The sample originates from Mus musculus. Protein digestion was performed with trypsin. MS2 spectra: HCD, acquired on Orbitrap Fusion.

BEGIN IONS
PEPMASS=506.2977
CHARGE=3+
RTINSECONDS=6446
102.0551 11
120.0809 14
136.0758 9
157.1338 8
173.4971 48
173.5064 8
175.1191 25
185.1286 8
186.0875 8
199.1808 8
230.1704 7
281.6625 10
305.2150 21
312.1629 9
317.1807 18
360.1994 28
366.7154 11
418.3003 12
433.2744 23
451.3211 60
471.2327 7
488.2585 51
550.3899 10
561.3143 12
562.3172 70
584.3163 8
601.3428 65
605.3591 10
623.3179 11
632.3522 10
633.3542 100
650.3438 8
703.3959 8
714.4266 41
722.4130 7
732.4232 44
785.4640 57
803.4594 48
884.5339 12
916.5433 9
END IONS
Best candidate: [+304.2071]-QEAVALLQGQR (prob. 0.99)
Formula: C59[13C]7H114N18[15N]2O20
Precursor error: +1.2 ppm
Explained intensity: 70%
Bond coverage: 9 of 10
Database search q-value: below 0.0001
Taxon: Mus musculus
Neutral mass: 1515.871 Da
Order not shown by the fragments: G9-Q10
What each peak is:
imm(E) 102.0551
int AL-CO 157.1338
y1 175.1191
int AL 185.1286
int QG 186.0875
whole tag 305.2150
y3 360.1994
b1 433.2744
y4-NH3 471.2327
y4 488.2585
b2 562.3172
y5-NH3 584.3163
y5 601.3428
a3 605.3591
b3 633.3542
y6 714.4266
b4 732.4232
y7 785.4640
b5 803.4594
y8 884.5339
b6 916.5433